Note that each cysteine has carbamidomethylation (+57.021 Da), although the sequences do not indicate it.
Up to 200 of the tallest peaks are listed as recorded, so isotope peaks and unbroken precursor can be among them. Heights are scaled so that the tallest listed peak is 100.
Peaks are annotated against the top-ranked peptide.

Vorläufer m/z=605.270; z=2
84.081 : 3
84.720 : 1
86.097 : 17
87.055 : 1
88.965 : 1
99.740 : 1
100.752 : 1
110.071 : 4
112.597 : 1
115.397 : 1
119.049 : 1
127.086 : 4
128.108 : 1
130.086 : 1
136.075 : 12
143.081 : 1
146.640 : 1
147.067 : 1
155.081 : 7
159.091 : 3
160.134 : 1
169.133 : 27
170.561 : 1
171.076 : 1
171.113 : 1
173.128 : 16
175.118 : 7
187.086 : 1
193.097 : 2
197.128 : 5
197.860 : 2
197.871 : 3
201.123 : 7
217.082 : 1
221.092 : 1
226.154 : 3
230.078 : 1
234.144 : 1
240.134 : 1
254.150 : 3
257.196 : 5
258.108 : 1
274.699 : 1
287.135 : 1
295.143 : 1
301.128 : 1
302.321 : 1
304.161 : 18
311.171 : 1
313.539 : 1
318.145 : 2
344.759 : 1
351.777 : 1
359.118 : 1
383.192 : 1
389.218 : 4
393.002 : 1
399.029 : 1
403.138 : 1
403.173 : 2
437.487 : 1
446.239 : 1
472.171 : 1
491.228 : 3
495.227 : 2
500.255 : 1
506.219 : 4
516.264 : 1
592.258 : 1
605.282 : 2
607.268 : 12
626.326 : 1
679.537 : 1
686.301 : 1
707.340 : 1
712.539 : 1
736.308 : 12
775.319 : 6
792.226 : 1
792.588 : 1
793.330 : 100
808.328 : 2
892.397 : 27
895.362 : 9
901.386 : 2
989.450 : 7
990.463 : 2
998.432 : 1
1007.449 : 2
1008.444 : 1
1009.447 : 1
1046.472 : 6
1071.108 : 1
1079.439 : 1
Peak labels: y1 = 175.118, y2 = 304.161, y4 = 506.219, y5 = 607.268, y6 = 736.308, y7 = 793.330, y8 = 892.397, y9 = 989.450, y9++ = 495.227, y10 = 1046.472, b2 = 221.092, b3 = 318.145, y2-NH3 = 287.135, y7-H2O = 775.319, a2 = 193.097, int. GP-CO = 127.086, int. GP = 155.081, int. PV-CO = 169.133, int. PV = 197.128, int. GPV = 254.150, int. GPVG = 311.171, int. PVGE = 383.192, immonium Y = 136.075
Suggested sequence: YGPVGETSDER
Assignment confidence: near certain, 99%
Matched intensity: 66%
Cleavages seen: 9 of 10
Protein: NADH dehydrogenase [ubiquinone] 1 beta subcomplex subunit 10 (G4VK46)
Taxon: Schistosoma mansoni
Observed mass: 1208.525 Da

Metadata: The sample comes from Schistosoma mansoni. Recorded for this sample: material: esophageal fragment of adult worm; time: adult, 45 days after mouse infection. Enzymatic digestion was performed using trypsin. MS/MS acquired on Q Exactive HF.